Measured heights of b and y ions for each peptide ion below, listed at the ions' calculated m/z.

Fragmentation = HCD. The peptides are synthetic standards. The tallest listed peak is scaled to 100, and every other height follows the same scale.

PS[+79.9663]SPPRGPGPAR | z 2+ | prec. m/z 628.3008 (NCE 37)
```
• 175.119:100 "y1"
• 343.209:5 "y3"
• 404.233:7 "y8(2+)"
• 452.759:93 "y9(2+)"
• 496.275:68 "y10(2+)"
• 497.283:25 "y5"
• 554.305:67 "y6"
• 807.458:5 "y8"
• 904.511:12 "y9"
```

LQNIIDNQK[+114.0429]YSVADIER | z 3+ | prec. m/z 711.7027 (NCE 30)
```
• 175.119:18 "y1"
• 242.150:82 "b2"
• 304.162:11 "y2"
• 356.193:56 "b3"
• 417.246:34 "y3"
• 469.277:23 "b4"
• 532.273:28 "y4"
• 582.361:5 "b5"
• 591.317:1 "b9(2+)"
• 597.809:9 "y9(2+)"
• 603.310:72 "y5"
• 661.839:6 "y10(2+)"
• 697.388:3 "b6"
• 702.378:37 "y6"
• 718.860:10 "y11(2+)"
• 776.374:18 "y12(2+)"
• 789.410:100 "y7"
• 811.431:2 "b7"
• 832.916:23 "y13(2+)"
• 889.458:13 "y14(2+)"
• 939.489:5 "b8"
• 946.479:14 "y15(2+)"
• 952.473:94 "y8"
• 1010.508:1 "y16(2+)"
• 1194.611:18 "y9"
• 1322.670:4 "y10"
• 1436.713:4 "y11"
• 1551.740:8 "y12"
• 1664.824:3 "y13"
```

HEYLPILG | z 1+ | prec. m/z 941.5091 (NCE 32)
```
• 267.109:70 "b2"
• 399.260:20 "y4"
• 430.172:100 "b3"
• 512.344:5 "y5"
• 543.256:78 "b4"
• 640.309:10 "b5"
• 753.393:17 "b6"
• 866.477:8 "b7"
```

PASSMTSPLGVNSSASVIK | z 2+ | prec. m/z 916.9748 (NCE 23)
```
• 147.113:6 "y1"
• 169.097:6 "b2"
• 256.129:9 "b3"
• 260.197:11 "y2"
• 343.161:6 "b4"
• 446.297:9 "y4"
• 474.202:20 "b5"
• 575.249:20 "b6"
• 662.281:43 "b7"
• 691.398:6 "y7"
• 805.441:29 "y8"
• 832.930:11 "y17(2+)"
• 872.418:17 "b9"
• 904.510:9 "y9"
• 929.440:6 "b10"
• 961.531:26 "y10"
• 1028.508:14 "b11"
• 1171.668:100 "y12"
• 1258.700:43 "y13"
• 1359.748:37 "y14"
• 1490.788:6 "y15"
```

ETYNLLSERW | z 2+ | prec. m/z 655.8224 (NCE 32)
```
• 205.097:5 "y1"
• 231.098:11 "b2"
• 361.198:9 "y2"
• 394.161:2 "b3"
• 508.204:3 "b4"
• 577.273:92 "y4"
• 621.288:7 "b5"
• 690.357:100 "y5"
• 803.441:42 "y6"
• 917.484:45 "y7"
• 1080.547:27 "y8"
• 1181.595:2 "y9"
```

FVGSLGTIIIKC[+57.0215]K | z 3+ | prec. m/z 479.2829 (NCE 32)
```
• 147.113:15 "y1"
• 247.144:39 "b2"
• 304.166:5 "b3"
• 307.143:81 "y2"
• 331.207:6 "y5(2+)"
• 387.749:8 "y6(2+)"
• 435.238:73 "y3"
• 438.273:12 "y7(2+)"
• 466.784:37 "y8(2+)"
• 523.326:34 "y9(2+)"
• 548.323:77 "y4"
• 561.303:4 "b6"
• 566.842:15 "y10(2+)"
• 595.352:86 "y11(2+)"
• 644.886:9 "y12(2+)"
• 661.407:100 "y5"
• 774.491:51 "y6"
• 875.538:27 "y7"
• 932.560:84 "y8"
• 1045.644:9 "y9"
• 1189.697:1 "y11"
```

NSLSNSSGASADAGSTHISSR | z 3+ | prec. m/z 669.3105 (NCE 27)
```
• 175.119:2 "y1"
• 202.082:25 "b2"
• 262.151:2 "y2"
• 315.166:25 "b3"
• 349.183:12 "y3"
• 402.198:8 "b4"
• 422.717:2 "y8(2+)"
• 458.236:6 "y9(2+)"
• 462.267:5 "y4"
• 515.749:3 "y10(2+)"
• 516.241:3 "b5"
• 551.268:5 "y11(2+)"
• 594.784:14 "y12(2+)"
• 599.326:6 "y5"
• 603.273:3 "b6"
• 630.302:9 "y13(2+)"
• 658.813:28 "y14(2+)"
• 700.374:5 "y6"
• 702.329:36 "y15(2+)"
• 745.845:36 "y16(2+)"
• 787.406:4 "y7"
• 802.867:36 "y17(2+)"
• 829.374:2 "b18(2+)"
• 844.427:14 "y8"
• 846.383:100 "y18(2+)"
• 902.925:22 "y19(2+)"
• 915.464:12 "y9"
• 946.441:1 "y20(2+)"
• 1030.491:13 "y10"
• 1101.528:8 "y11"
• 1188.560:10 "y12"
• 1259.597:2 "y13"
• 1316.619:4 "y14"
• 1403.651:2 "y15"
```

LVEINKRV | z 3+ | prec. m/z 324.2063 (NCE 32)
```
• 118.086:4 "y1"
• 213.160:5 "b2"
• 258.666:7 "y4(2+)"
• 274.187:17 "y2"
• 315.208:11 "y5(2+)"
• 342.202:2 "b3"
• 379.730:21 "y6(2+)"
• 402.282:32 "y3"
• 429.264:8 "y7(2+)"
• 516.325:100 "y4"
• 629.409:95 "y5"
• 758.452:55 "y6"
```

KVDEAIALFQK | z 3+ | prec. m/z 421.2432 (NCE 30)
```
• 147.113:17 "y1"
• 228.171:1 "b2"
• 268.166:7 "y4(2+)"
• 275.171:26 "y2"
• 343.198:12 "b3"
• 420.745:5 "b8(2+)"
• 422.240:80 "y3"
• 472.240:21 "b4"
• 535.324:53 "y4"
• 543.277:100 "b5"
• 606.361:95 "y5"
• 656.361:32 "b6"
• 719.445:7 "y6"
• 727.398:18 "b7"
• 840.483:1 "b8"
```

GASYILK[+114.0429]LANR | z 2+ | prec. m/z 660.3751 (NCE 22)
```
• 175.119:11 "y1"
• 216.098:10 "b3"
• 289.162:48 "y2"
• 360.199:46 "y3"
• 379.161:20 "b4"
• 414.756:5 "y6(2+)"
• 471.298:10 "y7(2+)"
• 473.283:56 "y4"
• 492.245:40 "b5"
• 552.830:28 "y8(2+)"
• 596.346:39 "y9(2+)"
• 605.329:26 "b6"
• 631.864:12 "y10(2+)"
• 715.421:73 "y5"
• 828.505:100 "y6"
• 847.467:42 "b7"
• 941.589:45 "y7"
• 960.551:27 "b8"
• 1031.588:40 "b9"
• 1104.652:5 "y8"
• 1145.631:9 "b10"
```

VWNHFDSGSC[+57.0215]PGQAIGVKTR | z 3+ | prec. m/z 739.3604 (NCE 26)
```
• 175.119:6 "y1"
• 276.167:6 "y2"
• 280.679:6 "y5(2+)"
• 286.155:15 "b2"
• 337.221:10 "y6(2+)"
• 372.740:11 "y7(2+)"
• 400.198:3 "b3"
• 404.262:11 "y3"
• 436.769:6 "y8(2+)"
• 503.330:7 "y4"
• 513.806:100 "y10(2+)"
• 515.722:8 "b9(2+)"
• 537.257:8 "b4"
• 560.352:59 "y5"
• 593.822:12 "y11(2+)"
• 595.738:2 "b10(2+)"
• 665.848:6 "y13(2+)"
• 672.775:3 "b12(2+)"
• 673.436:40 "y6"
• 684.325:14 "b5"
• 709.364:16 "y14(2+)"
• 736.804:16 "b13(2+)"
• 744.473:60 "y7"
• 766.878:19 "y15(2+)"
• 772.323:34 "b14(2+)"
• 799.352:11 "b6"
• 840.412:28 "y16(2+)"
• 872.531:17 "y8"
• 886.384:6 "b7"
• 908.942:31 "y17(2+)"
• 929.553:17 "y9"
• 943.406:7 "b8"
• 965.963:24 "y18(2+)"
• 1026.605:53 "y10"
• 1030.438:15 "b9"
• 1190.468:35 "b10"
• 1344.543:3 "b12"
• 1543.638:2 "b14"
```

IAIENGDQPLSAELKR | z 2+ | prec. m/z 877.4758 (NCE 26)
```
• 175.119:20 "y1"
• 185.128:21 "b2"
• 298.213:15 "b3"
• 303.214:7 "y2"
• 416.298:9 "y3"
• 427.255:12 "b4"
• 541.298:3 "b5"
• 545.341:7 "y4"
• 616.378:10 "y5"
• 664.352:28 "y12(2+)"
• 703.410:21 "y6"
• 713.346:27 "b7"
• 728.873:38 "y13(2+)"
• 785.415:54 "y14(2+)"
• 816.494:3 "y7"
• 820.934:27 "y15(2+)"
• 841.405:17 "b8"
• 913.547:100 "y8"
• 1041.605:48 "y9"
• 1138.574:3 "b11"
• 1156.632:12 "y10"
• 1213.654:28 "y11"
• 1327.696:30 "y12"
• 1456.739:10 "y13"
```

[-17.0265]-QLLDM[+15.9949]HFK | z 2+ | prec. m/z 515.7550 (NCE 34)
```
• 147.113:63 "y1"
• 225.123:22 "b2"
• 289.641:18 "y4(2+)"
• 294.181:100 "y2"
• 338.207:26 "b3"
• 347.155:38 "y5(2+)"
• 403.697:84 "y6(2+)"
• 431.240:52 "y3"
• 453.234:28 "b4"
• 460.239:6 "y7(2+)"
• 578.276:38 "y4"
• 600.270:4 "b5"
• 693.302:72 "y5"
• 737.329:9 "b6"
• 806.387:20 "y6"
• 884.397:3 "b7"
```